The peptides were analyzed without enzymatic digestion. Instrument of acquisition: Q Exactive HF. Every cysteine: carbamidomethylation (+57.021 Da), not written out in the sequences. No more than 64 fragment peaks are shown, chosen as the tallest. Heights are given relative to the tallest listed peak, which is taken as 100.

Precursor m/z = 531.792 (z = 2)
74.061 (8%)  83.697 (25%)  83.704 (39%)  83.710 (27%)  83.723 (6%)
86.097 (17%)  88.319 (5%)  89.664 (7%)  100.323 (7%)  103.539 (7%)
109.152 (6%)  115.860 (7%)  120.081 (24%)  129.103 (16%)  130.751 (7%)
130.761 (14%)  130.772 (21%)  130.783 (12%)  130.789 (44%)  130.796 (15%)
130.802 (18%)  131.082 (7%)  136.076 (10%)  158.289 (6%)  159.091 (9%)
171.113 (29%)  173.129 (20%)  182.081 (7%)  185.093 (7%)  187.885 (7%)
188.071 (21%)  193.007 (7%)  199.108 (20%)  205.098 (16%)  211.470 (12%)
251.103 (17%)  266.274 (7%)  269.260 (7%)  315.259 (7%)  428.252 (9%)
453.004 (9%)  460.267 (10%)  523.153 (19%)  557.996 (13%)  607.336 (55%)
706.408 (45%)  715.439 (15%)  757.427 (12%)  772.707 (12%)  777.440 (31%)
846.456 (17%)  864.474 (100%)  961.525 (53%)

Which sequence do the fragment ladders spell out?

The 2+ precursor at m/z 531.792 corresponds to a neutral mass of 1061.569 Da.

y fragments, read from the C-terminus, starting with one water and one proton (19.018):
y1 205.098: +186.080 = W
y3 460.267: +255.169 = possibly R + V
y4 607.336: +147.069 = F
y5 706.408: +99.072 = V
y6 777.440: +71.032 = A
y7 864.474: +87.034 = S
y8 961.525: +97.051 = P
Interval from the last y ion to the full peptide (MH+): 101.05 = T

What the steps support is TPSAVF<gap 255.169>W; they leave the rest open.

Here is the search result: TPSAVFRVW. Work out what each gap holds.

Gap 255.169 -> RV (255.170)
The whole peptide comes to 1061.566 Da, against 1061.569 measured.

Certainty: near certain, 99%
Marked peaks: 205.10 = y1, 460.27 = y3, 607.34 = y4, 706.41 = y5, 777.44 = y6, 864.47 = y7, 961.53 = y8, 199.11 = b2, 846.46 = y7-H2O, 74.06 = a1, 171.11 = a2, 185.09 = internal-PS, 120.08 = Imm-F, 159.09 = Imm-W